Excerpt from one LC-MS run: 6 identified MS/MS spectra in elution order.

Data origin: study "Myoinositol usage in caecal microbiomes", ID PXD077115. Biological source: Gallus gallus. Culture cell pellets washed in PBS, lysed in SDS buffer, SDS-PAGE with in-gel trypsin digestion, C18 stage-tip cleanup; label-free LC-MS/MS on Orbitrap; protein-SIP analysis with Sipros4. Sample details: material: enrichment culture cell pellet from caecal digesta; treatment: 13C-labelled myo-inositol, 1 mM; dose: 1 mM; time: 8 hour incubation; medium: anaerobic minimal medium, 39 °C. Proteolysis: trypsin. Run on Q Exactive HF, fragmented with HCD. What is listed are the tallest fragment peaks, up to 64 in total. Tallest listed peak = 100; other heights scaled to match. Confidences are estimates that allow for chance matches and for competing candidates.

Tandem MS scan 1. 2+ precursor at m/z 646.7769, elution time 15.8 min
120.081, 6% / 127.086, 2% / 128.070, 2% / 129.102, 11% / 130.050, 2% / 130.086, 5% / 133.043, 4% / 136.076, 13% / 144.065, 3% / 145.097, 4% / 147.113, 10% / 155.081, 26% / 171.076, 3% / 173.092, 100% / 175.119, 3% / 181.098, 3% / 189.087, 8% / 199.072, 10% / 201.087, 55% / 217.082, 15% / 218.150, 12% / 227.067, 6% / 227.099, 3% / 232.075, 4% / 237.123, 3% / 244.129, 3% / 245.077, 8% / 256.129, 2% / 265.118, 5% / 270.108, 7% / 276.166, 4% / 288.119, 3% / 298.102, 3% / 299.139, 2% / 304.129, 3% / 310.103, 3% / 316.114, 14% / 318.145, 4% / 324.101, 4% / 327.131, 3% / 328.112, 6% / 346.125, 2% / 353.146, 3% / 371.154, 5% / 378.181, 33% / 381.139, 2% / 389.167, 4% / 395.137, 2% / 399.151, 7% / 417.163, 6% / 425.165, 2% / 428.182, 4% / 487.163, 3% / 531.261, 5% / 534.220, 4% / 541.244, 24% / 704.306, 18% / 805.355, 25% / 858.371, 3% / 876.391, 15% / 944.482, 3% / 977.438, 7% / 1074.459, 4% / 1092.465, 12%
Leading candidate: AEDTATYYC(+57.02)AK 99%
Monoisotopic mass: 1291.5391 Da
Error: +0.1 ppm
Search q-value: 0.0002
Fragment assignments:
120.081, 6% "none" / 127.086, 2% "none" / 128.070, 2% "none" / 129.102, 11% "y1-H2O" / 130.050, 2% "none" / 130.086, 5% "y1-NH3" / 133.043, 4% "immonium C(cam)" / 136.076, 13% "immonium Y" / 144.065, 3% "none" / 145.097, 4% "none" / 147.113, 10% "y1" / 155.081, 26% "none" / 171.076, 3% "none" / 173.092, 100% "a2" / 175.119, 3% "none" / 181.098, 3% "none" / 189.087, 8% "internal DT-CO" / 199.072, 10% "internal DT-H2O" / 201.087, 55% "b2" / 217.082, 15% "internal DT" / 218.150, 12% "y2" / 227.067, 6% "internal ED-H2O" / 227.099, 3% "none" / 232.075, 4% "internal C(+57.02)A" / 237.123, 3% "internal TY-CO" / 244.129, 3% "none" / 245.077, 8% "internal ED" / 256.129, 2% "none" / 265.118, 5% "internal TY" / 270.108, 7% "none" / 276.166, 4% "none" / 288.119, 3% "a3" / 298.102, 3% "b3-H2O" / 299.139, 2% "internal YY-CO" / 304.129, 3% "none" / 310.103, 3% "none" / 316.114, 14% "b3" / 318.145, 4% "none" / 324.101, 4% "internal YC(+57.02)" / 327.131, 3% "internal YY" / 328.112, 6% "internal EDT-H2O" / 346.125, 2% "internal EDT" / 353.146, 3% "none" / 371.154, 5% "none" / 378.181, 33% "y3" / 381.139, 2% "none" / 389.167, 4% "a4" / 395.137, 2% "internal YC(+57.02)A" / 399.151, 7% "b4-H2O" / 417.163, 6% "b4" / 425.165, 2% "none" / 428.182, 4% "internal TYY" / 487.163, 3% "internal YYC(+57.02)" / 531.261, 5% "none" / 534.220, 4% "none" / 541.244, 24% "y4" / 704.306, 18% "y5" / 805.355, 25% "y6" / 858.371, 3% "none" / 876.391, 15% "y7" / 944.482, 3% "none" / 977.438, 7% "y8" / 1074.459, 4% "y9-H2O" / 1092.465, 12% "y9"

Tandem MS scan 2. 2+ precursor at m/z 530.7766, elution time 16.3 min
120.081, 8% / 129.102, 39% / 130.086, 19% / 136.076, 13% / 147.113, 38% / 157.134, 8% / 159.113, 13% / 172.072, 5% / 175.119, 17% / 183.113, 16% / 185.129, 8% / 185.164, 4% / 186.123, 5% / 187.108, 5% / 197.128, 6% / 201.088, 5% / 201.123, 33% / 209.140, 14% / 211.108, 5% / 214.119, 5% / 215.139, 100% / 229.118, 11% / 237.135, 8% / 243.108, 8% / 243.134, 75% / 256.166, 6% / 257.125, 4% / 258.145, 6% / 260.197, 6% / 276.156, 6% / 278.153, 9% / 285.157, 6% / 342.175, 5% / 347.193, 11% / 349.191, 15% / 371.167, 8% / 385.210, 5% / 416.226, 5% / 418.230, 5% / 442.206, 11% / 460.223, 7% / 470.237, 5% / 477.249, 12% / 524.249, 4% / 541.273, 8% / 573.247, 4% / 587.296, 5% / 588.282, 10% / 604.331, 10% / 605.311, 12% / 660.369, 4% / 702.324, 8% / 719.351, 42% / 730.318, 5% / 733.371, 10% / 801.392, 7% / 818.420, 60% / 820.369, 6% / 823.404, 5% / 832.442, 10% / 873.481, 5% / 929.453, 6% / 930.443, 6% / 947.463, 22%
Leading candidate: LEVNQQAMK 99%
Monoisotopic mass: 1059.5383 Da
Error: +0.3 ppm
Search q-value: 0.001
Fragment assignments:
120.081, 8% "none" / 129.102, 39% "y1-H2O" / 130.086, 19% "y1-NH3" / 136.076, 13% "none" / 147.113, 38% "y1" / 157.134, 8% "none" / 159.113, 13% "none" / 172.072, 5% "none" / 175.119, 17% "none" / 183.113, 16% "none" / 185.129, 8% "none" / 185.164, 4% "none" / 186.123, 5% "internal VN-CO" / 187.108, 5% "none" / 197.128, 6% "none" / 201.088, 5% "none" / 201.123, 33% "internal EV-CO" / 209.140, 14% "none" / 211.108, 5% "internal EV-H2O" / 214.119, 5% "internal VN" / 215.139, 100% "a2" / 229.118, 11% "internal EV" / 237.135, 8% "none" / 243.108, 8% "internal NQ" / 243.134, 75% "b2" / 256.166, 6% "none" / 257.125, 4% "internal QQ" / 258.145, 6% "none" / 260.197, 6% "none" / 276.156, 6% "none" / 278.153, 9% "y2" / 285.157, 6% "none" / 342.175, 5% "internal VNQ" / 347.193, 11% "none" / 349.191, 15% "y3" / 371.167, 8% "internal NQQ" / 385.210, 5% "none" / 416.226, 5% "none" / 418.230, 5% "none" / 442.206, 11% "internal NQQA" / 460.223, 7% "y4-NH3" / 470.237, 5% "internal VNQQ" / 477.249, 12% "y4" / 524.249, 4% "none" / 541.273, 8% "none" / 573.247, 4% "none" / 587.296, 5% "none" / 588.282, 10% "y5-NH3" / 604.331, 10% "none" / 605.311, 12% "y5" / 660.369, 4% "none" / 702.324, 8% "y6-NH3" / 719.351, 42% "y6" / 730.318, 5% "none" / 733.371, 10% "none" / 801.392, 7% "y7-NH3" / 818.420, 60% "y7" / 820.369, 6% "none" / 823.404, 5% "none" / 832.442, 10% "none" / 873.481, 5% "none" / 929.453, 6% "y8-H2O" / 930.443, 6% "y8-NH3" / 947.463, 22% "y8"

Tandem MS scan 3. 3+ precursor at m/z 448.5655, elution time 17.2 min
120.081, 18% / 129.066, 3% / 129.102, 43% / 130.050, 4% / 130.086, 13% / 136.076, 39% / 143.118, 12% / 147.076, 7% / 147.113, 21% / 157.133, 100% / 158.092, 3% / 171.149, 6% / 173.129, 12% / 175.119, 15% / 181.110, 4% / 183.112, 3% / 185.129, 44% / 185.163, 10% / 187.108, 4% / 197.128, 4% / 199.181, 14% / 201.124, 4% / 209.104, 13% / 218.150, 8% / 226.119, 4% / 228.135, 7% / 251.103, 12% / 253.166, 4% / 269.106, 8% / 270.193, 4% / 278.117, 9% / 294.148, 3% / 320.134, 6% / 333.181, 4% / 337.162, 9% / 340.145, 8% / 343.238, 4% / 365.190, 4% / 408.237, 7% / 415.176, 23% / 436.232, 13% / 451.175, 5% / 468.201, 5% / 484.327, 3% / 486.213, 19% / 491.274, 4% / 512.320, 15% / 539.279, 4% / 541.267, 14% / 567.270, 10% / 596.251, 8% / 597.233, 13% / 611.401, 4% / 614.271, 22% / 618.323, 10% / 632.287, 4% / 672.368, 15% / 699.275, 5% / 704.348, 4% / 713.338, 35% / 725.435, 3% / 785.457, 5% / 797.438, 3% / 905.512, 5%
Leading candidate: TRGPEVEELDAK 90%
Monoisotopic mass: 1342.6729 Da
Error: +1.3 ppm
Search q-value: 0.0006
Fragment assignments:
120.081, 18% "none" / 129.066, 3% "none" / 129.102, 43% "y1-H2O" / 130.050, 4% "none" / 130.086, 13% "y1-NH3" / 136.076, 39% "none" / 143.118, 12% "none" / 147.076, 7% "none" / 147.113, 21% "y1" / 157.133, 100% "none" / 158.092, 3% "b3++" / 171.149, 6% "none" / 173.129, 12% "none" / 175.119, 15% "none" / 181.110, 4% "none" / 183.112, 3% "none" / 185.129, 44% "none" / 185.163, 10% "none" / 187.108, 4% "none" / 197.128, 4% "none" / 199.181, 14% "none" / 201.124, 4% "y2-NH3" / 209.104, 13% "none" / 218.150, 8% "y2" / 226.119, 4% "none" / 228.135, 7% "none" / 251.103, 12% "none" / 253.166, 4% "none" / 269.106, 8% "none" / 270.193, 4% "none" / 278.117, 9% "none" / 294.148, 3% "none" / 320.134, 6% "none" / 333.181, 4% "y3" / 337.162, 9% "none" / 340.145, 8% "none" / 343.238, 4% "none" / 365.190, 4% "none" / 408.237, 7% "none" / 415.176, 23% "none" / 436.232, 13% "none" / 451.175, 5% "none" / 468.201, 5% "none" / 484.327, 3% "none" / 486.213, 19% "none" / 491.274, 4% "none" / 512.320, 15% "none" / 539.279, 4% "none" / 541.267, 14% "b5" / 567.270, 10% "none" / 596.251, 8% "none" / 597.233, 13% "none" / 611.401, 4% "none" / 614.271, 22% "none" / 618.323, 10% "none" / 632.287, 4% "none" / 672.368, 15% "none" / 699.275, 5% "none" / 704.348, 4% "y6" / 713.338, 35% "none" / 725.435, 3% "none" / 785.457, 5% "none" / 797.438, 3% "none" / 905.512, 5% "none"

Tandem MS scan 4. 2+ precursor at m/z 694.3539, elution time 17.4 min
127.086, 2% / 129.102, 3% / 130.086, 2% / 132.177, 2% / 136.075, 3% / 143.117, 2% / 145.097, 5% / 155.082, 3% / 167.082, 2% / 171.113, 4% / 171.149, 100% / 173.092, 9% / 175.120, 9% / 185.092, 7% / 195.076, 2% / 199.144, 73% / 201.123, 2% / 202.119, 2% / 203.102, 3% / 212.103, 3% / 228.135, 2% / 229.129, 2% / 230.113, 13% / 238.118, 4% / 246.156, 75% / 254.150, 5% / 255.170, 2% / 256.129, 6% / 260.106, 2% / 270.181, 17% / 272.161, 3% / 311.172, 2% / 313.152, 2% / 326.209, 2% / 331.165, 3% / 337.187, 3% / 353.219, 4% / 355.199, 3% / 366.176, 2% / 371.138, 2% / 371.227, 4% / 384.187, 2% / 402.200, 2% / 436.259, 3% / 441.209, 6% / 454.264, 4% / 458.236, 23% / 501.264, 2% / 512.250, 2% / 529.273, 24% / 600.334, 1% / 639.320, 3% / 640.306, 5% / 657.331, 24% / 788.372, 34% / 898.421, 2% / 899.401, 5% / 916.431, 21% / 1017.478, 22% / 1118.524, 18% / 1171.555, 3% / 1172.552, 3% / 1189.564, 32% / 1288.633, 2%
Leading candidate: VVATTQMQAPDAR 99%
Monoisotopic mass: 1386.6925 Da
Error: +0.5 ppm
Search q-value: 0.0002
Fragment assignments:
127.086, 2% "none" / 129.102, 3% "none" / 130.086, 2% "none" / 132.177, 2% "none" / 136.075, 3% "none" / 143.117, 2% "internal VA-CO" / 145.097, 5% "internal AT-CO" / 155.082, 3% "internal AT-H2O" / 167.082, 2% "none" / 171.113, 4% "internal VA" / 171.149, 100% "a2" / 173.092, 9% "internal AT" / 175.120, 9% "y1" / 185.092, 7% "internal TT-H2O" / 195.076, 2% "none" / 199.144, 73% "b2" / 201.123, 2% "none" / 202.119, 2% "internal TQ-CO" / 203.102, 3% "internal TT" / 212.103, 3% "internal TQ-H2O" / 228.135, 2% "none" / 229.129, 2% "y2-NH3" / 230.113, 13% "internal TQ" / 238.118, 4% "none" / 246.156, 75% "y2" / 254.150, 5% "internal VAT-H2O" / 255.170, 2% "none" / 256.129, 6% "none" / 260.106, 2% "internal QM" / 270.181, 17% "b3" / 272.161, 3% "internal VAT" / 311.172, 2% "none" / 313.152, 2% "none" / 326.209, 2% "none" / 331.165, 3% "none" / 337.187, 3% "none" / 353.219, 4% "b4-H2O" / 355.199, 3% "none" / 366.176, 2% "none" / 371.138, 2% "none" / 371.227, 4% "b4" / 384.187, 2% "none" / 402.200, 2% "internal ATTQ" / 436.259, 3% "none" / 441.209, 6% "y4-NH3" / 454.264, 4% "b5-H2O" / 458.236, 23% "y4" / 501.264, 2% "none" / 512.250, 2% "y5-NH3" / 529.273, 24% "y5" / 600.334, 1% "b6" / 639.320, 3% "y6-H2O" / 640.306, 5% "y6-NH3" / 657.331, 24% "y6" / 788.372, 34% "y7" / 898.421, 2% "y8-H2O" / 899.401, 5% "y8-NH3" / 916.431, 21% "y8" / 1017.478, 22% "y9" / 1118.524, 18% "y10" / 1171.555, 3% "y11-H2O" / 1172.552, 3% "y11-H2O M+1" / 1189.564, 32% "y11" / 1288.633, 2% "y12"

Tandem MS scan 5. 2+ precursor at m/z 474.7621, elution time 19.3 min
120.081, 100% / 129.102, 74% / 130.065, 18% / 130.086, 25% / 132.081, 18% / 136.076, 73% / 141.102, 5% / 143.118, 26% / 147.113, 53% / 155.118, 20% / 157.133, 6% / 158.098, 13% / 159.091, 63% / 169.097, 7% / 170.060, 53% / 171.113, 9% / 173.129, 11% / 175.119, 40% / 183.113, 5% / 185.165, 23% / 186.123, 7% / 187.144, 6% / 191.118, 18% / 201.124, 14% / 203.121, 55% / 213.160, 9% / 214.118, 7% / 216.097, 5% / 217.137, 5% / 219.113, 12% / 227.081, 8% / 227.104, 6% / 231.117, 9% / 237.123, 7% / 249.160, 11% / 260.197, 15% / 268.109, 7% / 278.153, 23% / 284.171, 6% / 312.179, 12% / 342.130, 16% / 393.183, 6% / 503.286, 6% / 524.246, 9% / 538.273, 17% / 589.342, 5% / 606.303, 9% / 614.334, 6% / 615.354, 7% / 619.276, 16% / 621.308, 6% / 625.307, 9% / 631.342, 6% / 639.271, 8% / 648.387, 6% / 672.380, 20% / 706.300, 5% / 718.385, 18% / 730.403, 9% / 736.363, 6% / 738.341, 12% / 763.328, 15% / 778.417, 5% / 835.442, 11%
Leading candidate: FAVQAEGVK 98%
Monoisotopic mass: 947.5076 Da
Error: +2.1 ppm
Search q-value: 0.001
Fragment assignments:
120.081, 100% "immonium F" / 129.102, 74% "y1-H2O" / 130.065, 18% "none" / 130.086, 25% "y1-NH3" / 132.081, 18% "none" / 136.076, 73% "none" / 141.102, 5% "none" / 143.118, 26% "none" / 147.113, 53% "y1" / 155.118, 20% "none" / 157.133, 6% "none" / 158.098, 13% "none" / 159.091, 63% "none" / 169.097, 7% "none" / 170.060, 53% "none" / 171.113, 9% "none" / 173.129, 11% "none" / 175.119, 40% "none" / 183.113, 5% "none" / 185.165, 23% "none" / 186.123, 7% "none" / 187.144, 6% "none" / 191.118, 18% "a2" / 201.124, 14% "none" / 203.121, 55% "none" / 213.160, 9% "none" / 214.118, 7% "none" / 216.097, 5% "none" / 217.137, 5% "none" / 219.113, 12% "b2" / 227.081, 8% "none" / 227.104, 6% "none" / 231.117, 9% "none" / 237.123, 7% "none" / 249.160, 11% "none" / 260.197, 15% "none" / 268.109, 7% "none" / 278.153, 23% "none" / 284.171, 6% "none" / 312.179, 12% "none" / 342.130, 16% "none" / 393.183, 6% "none" / 503.286, 6% "y5" / 524.246, 9% "none" / 538.273, 17% "none" / 589.342, 5% "none" / 606.303, 9% "none" / 614.334, 6% "none" / 615.354, 7% "none" / 619.276, 16% "none" / 621.308, 6% "none" / 625.307, 9% "none" / 631.342, 6% "y6" / 639.271, 8% "none" / 648.387, 6% "none" / 672.380, 20% "none" / 706.300, 5% "none" / 718.385, 18% "none" / 730.403, 9% "y7" / 736.363, 6% "none" / 738.341, 12% "none" / 763.328, 15% "none" / 778.417, 5% "none" / 835.442, 11% "none"

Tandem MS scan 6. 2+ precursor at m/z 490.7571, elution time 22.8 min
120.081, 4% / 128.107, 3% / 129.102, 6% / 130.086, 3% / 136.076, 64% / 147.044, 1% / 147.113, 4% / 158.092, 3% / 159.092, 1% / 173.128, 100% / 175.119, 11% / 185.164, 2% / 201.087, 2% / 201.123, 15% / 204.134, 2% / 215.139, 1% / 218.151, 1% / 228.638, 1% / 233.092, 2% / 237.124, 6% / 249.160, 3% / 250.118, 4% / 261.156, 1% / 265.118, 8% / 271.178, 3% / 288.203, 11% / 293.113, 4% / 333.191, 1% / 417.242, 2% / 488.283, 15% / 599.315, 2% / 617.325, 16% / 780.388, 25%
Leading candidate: SLYEAELR 99%
Monoisotopic mass: 979.4975 Da
Error: +2.2 ppm
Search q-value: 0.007
Fragment assignments:
120.081, 4% "none" / 128.107, 3% "none" / 129.102, 6% "none" / 130.086, 3% "none" / 136.076, 64% "immonium Y" / 147.044, 1% "none" / 147.113, 4% "none" / 158.092, 3% "y1-NH3" / 159.092, 1% "none" / 173.128, 100% "a2" / 175.119, 11% "y1" / 185.164, 2% "none" / 201.087, 2% "internal EA" / 201.123, 15% "b2" / 204.134, 2% "none" / 215.139, 1% "none" / 218.151, 1% "none" / 228.638, 1% "none" / 233.092, 2% "none" / 237.124, 6% "none" / 249.160, 3% "none" / 250.118, 4% "none" / 261.156, 1% "none" / 265.118, 8% "internal YE-CO" / 271.178, 3% "y2-NH3" / 288.203, 11% "y2" / 293.113, 4% "internal YE" / 333.191, 1% "none" / 417.242, 2% "y3" / 488.283, 15% "y4" / 599.315, 2% "y5-H2O" / 617.325, 16% "y5" / 780.388, 25% "y6"